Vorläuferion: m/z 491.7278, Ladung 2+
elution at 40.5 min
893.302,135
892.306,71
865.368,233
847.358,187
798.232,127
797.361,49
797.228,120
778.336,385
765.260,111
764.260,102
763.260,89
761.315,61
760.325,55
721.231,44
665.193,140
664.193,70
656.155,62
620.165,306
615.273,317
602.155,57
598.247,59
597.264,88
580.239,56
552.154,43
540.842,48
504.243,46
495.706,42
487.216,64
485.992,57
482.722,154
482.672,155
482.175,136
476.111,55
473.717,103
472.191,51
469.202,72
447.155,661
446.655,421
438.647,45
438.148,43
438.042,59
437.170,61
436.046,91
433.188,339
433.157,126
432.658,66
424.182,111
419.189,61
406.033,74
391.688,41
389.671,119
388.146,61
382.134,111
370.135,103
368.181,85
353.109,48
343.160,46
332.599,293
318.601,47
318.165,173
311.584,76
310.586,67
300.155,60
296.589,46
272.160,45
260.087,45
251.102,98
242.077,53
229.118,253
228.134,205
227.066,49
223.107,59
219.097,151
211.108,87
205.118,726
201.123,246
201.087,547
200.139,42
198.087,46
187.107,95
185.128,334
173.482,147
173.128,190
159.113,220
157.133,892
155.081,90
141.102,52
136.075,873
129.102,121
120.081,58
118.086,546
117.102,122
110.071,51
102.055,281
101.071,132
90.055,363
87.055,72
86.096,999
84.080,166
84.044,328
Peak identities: 84.044 = immonium Q-NH3, 101.071 = immonium Q, 118.086 = y1+, 136.075 = immonium Y, 187.107 = y2-H2O+, 200.139 = a2+, 205.118 = y2+, 211.108 = b2-NH3+, 228.134 = b2+, 242.077 = internal DGS-H2O, 260.087 = internal DGS, 343.160 = b3+, 368.181 = y3+, 388.146 = internal QDGS, 469.202 = b5-H2O+, 482.722 = p-H2O++, 487.216 = b5+, 597.264 = b6-H2O+, 598.247 = b6-NH3+, 615.273 = b6+, 760.325 = b7-H2O+, 761.315 = b7-NH3+, 778.336 = b7+, 847.358 = b8-H2O+, 865.368 = b8+
Top candidate: VQDGSQYSV [very strong]
Chemical formula: C41H63N11O17 | Share of listed intensity explained: 31% | Taxon: Homo sapiens | Residues whose order the peaks leave open: V1-Q2, G4-S5

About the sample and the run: The biological material was derived from Homo sapiens. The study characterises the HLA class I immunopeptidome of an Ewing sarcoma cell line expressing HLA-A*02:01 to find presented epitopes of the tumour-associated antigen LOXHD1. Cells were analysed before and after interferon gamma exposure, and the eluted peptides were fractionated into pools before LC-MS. Enzyme field: none; sample not digested. Instrument: Orbitrap Fusion (fragmentation by HCD).